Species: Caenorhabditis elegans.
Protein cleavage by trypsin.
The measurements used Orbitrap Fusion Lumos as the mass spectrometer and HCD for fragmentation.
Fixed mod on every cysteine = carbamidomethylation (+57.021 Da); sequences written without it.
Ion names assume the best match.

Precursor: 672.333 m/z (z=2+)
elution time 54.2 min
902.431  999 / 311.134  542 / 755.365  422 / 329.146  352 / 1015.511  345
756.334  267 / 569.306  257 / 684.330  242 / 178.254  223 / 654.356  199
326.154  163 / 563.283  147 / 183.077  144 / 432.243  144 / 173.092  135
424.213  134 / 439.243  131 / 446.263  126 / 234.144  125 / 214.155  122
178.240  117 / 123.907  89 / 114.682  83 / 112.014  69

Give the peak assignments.
173.092 a2
183.077 b2-H2O
311.134 b3-H2O
329.146 b3
424.213 b4-H2O
432.243 y4
563.283 y10-H2O++
569.306 y5
684.330 y6
755.365 y7
902.431 y8
1015.511 y9

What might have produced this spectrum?
  EAQIFADHEGVK, probability 0.99

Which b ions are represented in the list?
b3.

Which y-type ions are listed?
y4, y5, y6, y7, y8 and y9.

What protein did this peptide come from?
Eukaryotic translation initiation factor 5B (iffb-1, G5EGT7), residues 898 to 909.

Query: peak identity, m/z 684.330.
mz=684.330; ion=y6; description=the last 6 residues (DHEGVK), charge 1+